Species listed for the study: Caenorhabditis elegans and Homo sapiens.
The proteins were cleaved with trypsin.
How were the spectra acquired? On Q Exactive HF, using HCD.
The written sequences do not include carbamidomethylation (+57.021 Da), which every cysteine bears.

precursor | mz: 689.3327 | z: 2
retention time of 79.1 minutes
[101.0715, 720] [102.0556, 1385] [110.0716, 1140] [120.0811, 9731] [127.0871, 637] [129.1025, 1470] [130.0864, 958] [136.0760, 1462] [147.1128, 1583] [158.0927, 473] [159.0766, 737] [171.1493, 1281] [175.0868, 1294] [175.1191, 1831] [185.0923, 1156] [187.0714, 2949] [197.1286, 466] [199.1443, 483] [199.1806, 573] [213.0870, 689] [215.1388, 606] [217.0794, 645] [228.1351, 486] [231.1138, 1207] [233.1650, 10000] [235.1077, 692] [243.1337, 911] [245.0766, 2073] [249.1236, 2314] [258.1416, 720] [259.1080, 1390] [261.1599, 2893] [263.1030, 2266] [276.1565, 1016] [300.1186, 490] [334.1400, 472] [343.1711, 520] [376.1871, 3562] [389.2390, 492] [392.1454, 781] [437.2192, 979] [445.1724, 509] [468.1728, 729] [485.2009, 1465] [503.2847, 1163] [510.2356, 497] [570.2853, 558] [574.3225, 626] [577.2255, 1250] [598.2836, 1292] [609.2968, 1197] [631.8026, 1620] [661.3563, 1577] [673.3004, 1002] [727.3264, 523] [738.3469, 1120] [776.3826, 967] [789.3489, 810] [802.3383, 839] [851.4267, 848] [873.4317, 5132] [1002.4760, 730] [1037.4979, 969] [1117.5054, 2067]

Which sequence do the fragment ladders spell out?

The neutral mass calculated from the precursor m/z 689.3327 and charge 2+ is 1376.651 Da.

y ions, from the C-terminus, starting at water plus a proton (19.018):
y1 147.1128: +128.0950 = K
y2 276.1565: +129.0437 = E
y3 389.2390: +113.0825 = L/I
y4 503.2847: +114.0457 = N
y5 574.3225: +71.0378 = A
y6 661.3563: +87.0338 = S
y7 776.3826: +115.0263 = D
y8 873.4317: +97.0491 = P
y9 1002.4760: +129.0443 = E
y10 1117.5054: +115.0294 = D
Step from the final y ion to the whole peptide (MH+): 260.15 = a mass that would fit F + L/I

b-ion series, N-terminus onward, starting at 1.007 (a proton):
b2 261.1599: +260.1526 = a mass that would fit F + L/I
b3 376.1871: +115.0272 = D

Partial sequence: (260.1526 Da)DEPDSANLEK. Read L as L or I.

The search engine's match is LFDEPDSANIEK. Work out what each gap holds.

- LF: calculated 260.152, observed 260.1526
Whole peptide: calculated 1376.646 Da, measured 1376.651.

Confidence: 99%
Fragment assignments:
ion	m/z
imm(E)	102.0556
imm(F)	120.0811
y1-H2O	129.1025
y1-NH3	130.0864
y1	147.1128
int SA	159.0766
int PD-CO	185.0923
int PD	213.0870
int IE-CO	215.1388
int NI	228.1351
a2	233.1650
int FD-CO	235.1077
int IE	243.1337
int DE	245.0766
y2-H2O	258.1416
b2	261.1599
int FD	263.1030
y2	276.1565
int PDS	300.1186
b3	376.1871
y3	389.2390
int FDE	392.1454
y8^2	437.2192
int PDSAN	485.2009
y4	503.2847
y5	574.3225
int PDSANI	598.2836
y6	661.3563
y7	776.3826
y8	873.4317
y9	1002.4760
y10	1117.5054